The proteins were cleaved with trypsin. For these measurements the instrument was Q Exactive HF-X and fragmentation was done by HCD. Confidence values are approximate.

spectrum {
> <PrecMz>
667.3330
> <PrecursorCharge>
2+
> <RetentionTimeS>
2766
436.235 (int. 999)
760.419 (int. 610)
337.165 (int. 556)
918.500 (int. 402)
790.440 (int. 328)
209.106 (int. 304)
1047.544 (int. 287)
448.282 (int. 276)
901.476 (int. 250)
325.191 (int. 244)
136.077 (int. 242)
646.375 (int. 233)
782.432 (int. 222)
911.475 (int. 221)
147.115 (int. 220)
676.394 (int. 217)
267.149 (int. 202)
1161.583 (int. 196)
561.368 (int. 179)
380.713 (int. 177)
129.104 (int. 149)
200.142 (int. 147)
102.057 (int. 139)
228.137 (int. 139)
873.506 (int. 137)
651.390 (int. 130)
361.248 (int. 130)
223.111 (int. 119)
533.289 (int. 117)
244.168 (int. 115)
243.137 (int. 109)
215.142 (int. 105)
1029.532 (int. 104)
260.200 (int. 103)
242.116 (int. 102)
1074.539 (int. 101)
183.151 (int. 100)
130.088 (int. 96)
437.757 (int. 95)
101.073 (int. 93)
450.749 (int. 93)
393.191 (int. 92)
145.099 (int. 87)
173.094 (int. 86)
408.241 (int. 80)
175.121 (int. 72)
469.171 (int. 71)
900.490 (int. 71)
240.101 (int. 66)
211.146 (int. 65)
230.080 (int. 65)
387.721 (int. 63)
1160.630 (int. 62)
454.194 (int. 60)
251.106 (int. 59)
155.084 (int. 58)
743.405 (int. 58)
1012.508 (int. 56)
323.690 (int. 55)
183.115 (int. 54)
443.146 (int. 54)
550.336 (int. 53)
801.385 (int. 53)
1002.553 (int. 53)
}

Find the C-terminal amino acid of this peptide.
Arginine (R).

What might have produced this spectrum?
- ATSYEMTYIVR [0.99]

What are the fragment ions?
Imm-E: 102.057
Imm-Y: 136.077
a2+: 145.099
b2-H2O+: 155.084
b2+: 173.094
y1+: 175.121
b3-H2O+: 242.116
y4+: 550.336
y5+: 651.390
y6+: 782.432
y7+: 911.475
y8+: 1074.539
y9+: 1161.583

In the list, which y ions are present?
y1, y4, y5, y6, y7, y8 and y9.

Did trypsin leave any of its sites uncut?
There are none.

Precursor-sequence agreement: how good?
From the calculated m/z, 667.3265, an error of +9.8 ppm follows.

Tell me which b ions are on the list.
b2.